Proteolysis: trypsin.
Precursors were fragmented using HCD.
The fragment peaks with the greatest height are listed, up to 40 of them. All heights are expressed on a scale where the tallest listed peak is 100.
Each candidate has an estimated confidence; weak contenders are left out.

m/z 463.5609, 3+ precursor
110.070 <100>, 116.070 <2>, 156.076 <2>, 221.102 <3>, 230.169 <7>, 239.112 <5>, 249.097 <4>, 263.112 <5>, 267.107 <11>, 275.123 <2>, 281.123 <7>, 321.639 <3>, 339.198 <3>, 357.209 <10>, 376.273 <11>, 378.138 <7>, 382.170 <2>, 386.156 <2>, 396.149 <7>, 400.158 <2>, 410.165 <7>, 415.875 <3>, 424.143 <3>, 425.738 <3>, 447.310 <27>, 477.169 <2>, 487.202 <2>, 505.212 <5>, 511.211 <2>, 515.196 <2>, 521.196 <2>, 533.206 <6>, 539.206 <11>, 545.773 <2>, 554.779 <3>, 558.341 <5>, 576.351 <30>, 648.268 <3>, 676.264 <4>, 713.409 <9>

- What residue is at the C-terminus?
  K, lysine.

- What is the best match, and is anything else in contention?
  (+42.01)-THEEHHEAK(+229.16), firm

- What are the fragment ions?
  110.070 [imm. H]; 116.070 [a1+]; 230.169 [cleaved tag]; 239.112 [int(HE-CO)]; 249.097 [int(HE-H2O)]; 263.112 [b2-H2O+]; 267.107 [int(HE)]; 275.123 [int(HH)]; 281.123 [b2+]; 357.209 [y4++]; 376.273 [y1+]; 378.138 [int(HEE-H2O)]; 382.170 [a3+]; 396.149 [int(HEE)]; 410.165 [b3+]; 415.875 [y8+++]; 425.738 [y5++]; 447.310 [y2+]; 511.211 [a4+]; 521.196 [b4-H2O+]; 533.206 [int(HEEH)]; 539.206 [b4+]; 545.773 [y7-H2O++]; 554.779 [y7++]; 558.341 [y3-H2O+]; 576.351 [y3+]; 648.268 [a5+]; 676.264 [b5+]; 713.409 [y4+]